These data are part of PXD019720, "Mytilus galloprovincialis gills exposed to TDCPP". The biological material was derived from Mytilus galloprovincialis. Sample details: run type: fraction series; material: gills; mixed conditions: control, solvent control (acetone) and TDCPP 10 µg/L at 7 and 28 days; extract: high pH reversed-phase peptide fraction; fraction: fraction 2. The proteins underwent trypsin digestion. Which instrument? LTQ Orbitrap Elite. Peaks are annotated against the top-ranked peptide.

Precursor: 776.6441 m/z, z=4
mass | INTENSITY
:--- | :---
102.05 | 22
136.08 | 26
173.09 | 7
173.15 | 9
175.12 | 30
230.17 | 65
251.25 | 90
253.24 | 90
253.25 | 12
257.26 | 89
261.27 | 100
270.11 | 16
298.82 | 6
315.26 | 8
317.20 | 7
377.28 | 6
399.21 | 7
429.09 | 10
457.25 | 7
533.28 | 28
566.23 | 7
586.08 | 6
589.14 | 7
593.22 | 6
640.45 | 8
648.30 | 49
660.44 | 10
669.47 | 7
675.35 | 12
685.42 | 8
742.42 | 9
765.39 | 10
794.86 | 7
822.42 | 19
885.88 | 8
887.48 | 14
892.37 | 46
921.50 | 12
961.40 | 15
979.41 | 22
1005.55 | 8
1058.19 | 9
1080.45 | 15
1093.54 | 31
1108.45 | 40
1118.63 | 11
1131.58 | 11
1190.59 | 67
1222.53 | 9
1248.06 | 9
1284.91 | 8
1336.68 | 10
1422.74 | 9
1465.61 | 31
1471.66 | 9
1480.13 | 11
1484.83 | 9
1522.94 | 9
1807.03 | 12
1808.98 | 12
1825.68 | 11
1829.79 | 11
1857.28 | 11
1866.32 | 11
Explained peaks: intact tag 230.17, b4 648.30, b6 892.37, b8 1108.45, b11 1465.61, y1 175.12, b3 533.28, Imm-Y 136.08, b7 979.41, Imm-E 102.05, b7-H2O 961.40, y5-NH3 887.48, y7 1118.63, y3 660.44, y6 1005.55, b1 317.20
Candidate: [TMT6plex]-STDDEDSELEDYK[TMT6plex]ITEDQK[TMT6plex]R, 0.99
Elemental formula: C122[13C]12H214N29[15N]3O51 | Precursor error: +0.8 ppm | Share of listed intensity explained: 33% | Bond coverage: 11 of 19 | Taxon: Mytilus galloprovincialis | Precursor neutral mass: 3102.547 Da | Order not fixed by the main ion series: T2-D3, E5-D6, L9-D11, Y12-K13, T15-D17, Q18-K19